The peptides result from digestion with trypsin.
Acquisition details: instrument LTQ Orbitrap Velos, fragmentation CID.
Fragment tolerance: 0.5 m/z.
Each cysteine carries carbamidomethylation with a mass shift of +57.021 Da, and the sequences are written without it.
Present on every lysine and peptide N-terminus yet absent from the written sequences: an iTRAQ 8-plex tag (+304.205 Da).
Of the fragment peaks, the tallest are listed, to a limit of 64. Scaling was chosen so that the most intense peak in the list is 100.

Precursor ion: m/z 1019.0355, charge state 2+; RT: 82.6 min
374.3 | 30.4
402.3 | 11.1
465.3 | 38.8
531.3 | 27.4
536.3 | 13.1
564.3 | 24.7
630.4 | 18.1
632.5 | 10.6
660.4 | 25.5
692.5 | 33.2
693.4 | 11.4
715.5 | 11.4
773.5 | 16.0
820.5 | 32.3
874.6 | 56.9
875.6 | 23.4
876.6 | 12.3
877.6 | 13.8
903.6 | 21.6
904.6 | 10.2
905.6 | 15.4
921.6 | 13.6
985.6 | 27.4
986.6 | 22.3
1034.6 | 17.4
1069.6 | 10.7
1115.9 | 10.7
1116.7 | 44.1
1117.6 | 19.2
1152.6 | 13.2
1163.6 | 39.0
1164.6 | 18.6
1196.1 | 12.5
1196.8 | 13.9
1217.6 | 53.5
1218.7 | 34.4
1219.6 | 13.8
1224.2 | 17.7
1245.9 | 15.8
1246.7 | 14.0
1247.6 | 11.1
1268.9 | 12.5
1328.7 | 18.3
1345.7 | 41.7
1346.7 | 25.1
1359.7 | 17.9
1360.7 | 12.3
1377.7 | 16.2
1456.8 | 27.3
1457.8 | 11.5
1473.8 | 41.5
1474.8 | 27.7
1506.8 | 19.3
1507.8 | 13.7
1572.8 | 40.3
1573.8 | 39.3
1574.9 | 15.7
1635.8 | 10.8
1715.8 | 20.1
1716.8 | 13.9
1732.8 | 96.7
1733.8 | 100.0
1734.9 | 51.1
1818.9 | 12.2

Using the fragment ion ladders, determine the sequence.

A precursor at m/z 1019.0355 with charge 2+ means a neutral mass of 2036.056 Da.

y ions: C-terminus first, starting mass water plus a proton (19.018):
y? 402.3: +383.3 = a stretch that the mass alone does not identify
y? 531.3: +129.0 = E
y? 660.4: +129.1 = E
y? 773.5: +113.1 = L/I
y? 874.6: +101.1 = T
y? 1116.7: +242.1 = a gap, perhaps E + L/I, or N + Q
y? 1217.6: +100.9 = T
y? 1345.7: +128.1 = Q
y? 1473.8: +128.1 = Q
y? 1572.8: +99.0 = V
Taking the last y ion from MH+ leaves 464.3 = C(+57.02) with the terminal +304.21

b fragments, read from the N-terminus, starting with one proton (1.007):
b1 465.3: +464.3 = C(+57.02) with the terminal +304.21
b2 564.3: +99.0 = V
b3 692.5: +128.2 = Q
b4 820.5: +128.0 = Q
b5 921.6: +101.1 = T
b6 1034.6: +113.0 = L/I
b7 1163.6: +129.0 = E
b9 1377.7: +214.1 = a gap, perhaps D + V, or L/I + T
b10 1506.8: +129.1 = E
b11 1635.8: +129.0 = E
Beyond the last b ion, up to the whole peptide (MH+, less water): 383.3 = a stretch that the mass alone does not identify

Together the steps give CVQQTLETLEE<383.3>, with each open stretch written as its mass. I and L are not distinguished.

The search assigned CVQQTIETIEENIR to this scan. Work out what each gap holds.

383.3 = NIR (calculated 383.228)
Total: 2036.052 Da calculated, 2036.056 Da from the precursor.

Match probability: 99%
Fragment ions:
y3 402.3
y4 531.3
y5 660.4
y6 773.5
y7 874.6
y9 1116.7
y10 1217.6
y11 1345.7
y12 1473.8
y13 1572.8
b1 465.3
b2 564.3
b3 692.5
b4 820.5
b5 921.6
b6 1034.6
b7 1163.6
b9 1377.7
b10 1506.8
b11 1635.8
y8-H2O 985.6
y11-NH3 1328.7
y12-NH3 1456.8
b5-H2O 903.6
b9-H2O 1359.7
a2 536.3
b3 iso1 693.4
y7 iso1 875.6
y9 iso1 1117.6
b7 iso1 1164.6
y10 iso1 1218.7
y11 iso1 1346.7
y12-NH3 iso1 1457.8
y12 iso1 1474.8
b10 iso1 1507.8
y13 iso1 1573.8